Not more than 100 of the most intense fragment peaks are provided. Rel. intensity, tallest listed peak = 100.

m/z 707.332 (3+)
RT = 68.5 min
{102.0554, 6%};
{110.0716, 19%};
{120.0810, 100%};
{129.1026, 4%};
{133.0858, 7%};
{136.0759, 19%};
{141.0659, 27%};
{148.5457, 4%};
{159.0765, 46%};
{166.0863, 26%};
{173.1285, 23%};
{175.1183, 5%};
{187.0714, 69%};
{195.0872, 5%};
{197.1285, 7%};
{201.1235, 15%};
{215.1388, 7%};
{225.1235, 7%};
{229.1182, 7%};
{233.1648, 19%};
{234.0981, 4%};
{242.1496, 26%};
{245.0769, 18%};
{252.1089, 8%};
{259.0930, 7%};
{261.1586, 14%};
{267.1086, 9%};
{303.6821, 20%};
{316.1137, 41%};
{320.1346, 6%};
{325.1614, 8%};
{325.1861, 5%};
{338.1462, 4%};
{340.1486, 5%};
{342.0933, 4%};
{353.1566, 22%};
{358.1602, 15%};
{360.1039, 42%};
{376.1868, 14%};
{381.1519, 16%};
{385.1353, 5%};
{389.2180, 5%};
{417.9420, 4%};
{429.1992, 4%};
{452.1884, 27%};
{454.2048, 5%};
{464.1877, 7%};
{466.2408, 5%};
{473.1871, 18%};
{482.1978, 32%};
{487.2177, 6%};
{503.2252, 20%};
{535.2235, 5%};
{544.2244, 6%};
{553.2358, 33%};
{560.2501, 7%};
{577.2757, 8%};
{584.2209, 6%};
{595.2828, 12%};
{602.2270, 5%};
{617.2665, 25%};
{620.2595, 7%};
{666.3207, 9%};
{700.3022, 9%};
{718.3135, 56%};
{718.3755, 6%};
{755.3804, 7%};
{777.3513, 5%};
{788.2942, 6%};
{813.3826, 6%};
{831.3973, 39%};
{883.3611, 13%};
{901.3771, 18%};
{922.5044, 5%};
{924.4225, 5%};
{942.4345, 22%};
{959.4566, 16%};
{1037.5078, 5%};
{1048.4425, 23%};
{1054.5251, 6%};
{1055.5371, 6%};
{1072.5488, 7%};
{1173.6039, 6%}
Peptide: GEELDEDLFLQLTGGHEAF (confidence 0.99)
Calculated mass: 2118.9746 Da
Bond coverage: 15 of 18
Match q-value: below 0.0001
Taxon: Homo sapiens
Neutral mass: 2118.974 Da
Stretches of unproven order: G1-E2, E6-D7, H16-E17
Marked peaks: imm(E) = 102.0554 | imm(H) = 110.0716 | imm(F) = 120.0810 | a2 = 159.0765 | y1 = 166.0863 | b2 = 187.0714 | int(GH) = 195.0872 | int(LT-H2O) = 197.1285 | int(LD-CO) = 201.1235 | int(LT) = 215.1388 | int(LD) = 229.1182 | int(LF-CO) = 233.1648 | int(LQ) = 242.1496 | int(DE) = 245.0769 | int(GGH) = 252.1089 | int(EE) = 259.0930 | int(LF) = 261.1586 | int(HE) = 267.1086 | b3 = 316.1137 | int(HEA-H2O) = 320.1346 | int(HEA) = 338.1462 | int(ELD-H2O) = 340.1486 | int(DED-H2O) = 342.0933 | int(TGGH) = 353.1566 | int(ELD) = 358.1602 | int(DED) = 360.1039 | int(DLF) = 376.1868 | int(GGHE) = 381.1519 | int(FLQ) = 389.2180 | b4 = 429.1992 | int(LDED) = 473.1871 | y4 = 503.2252 | b5 = 544.2244 | y5 = 560.2501 | y6 = 617.2665 | y7-H2O = 700.3022 | y7 = 718.3135 | b7 = 788.2942 | y8-H2O = 813.3826 | y8 = 831.3973 | b8-H2O = 883.3611 | b8 = 901.3771 | b17++ = 942.4345 | y9 = 959.4566 | b9 = 1048.4425 | y10-H2O = 1054.5251 | y10-H2O iso1 = 1055.5371 | y10 = 1072.5488

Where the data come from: Conditions of this sample: material: SDS-PAGE gel band of immunoprecipitate; treatment: immunoprecipitation with monoclonal antibody; extract: antibody pull-down, in-gel digest. Digestion protease: trypsin. Tandem mass spectra were obtained by HCD.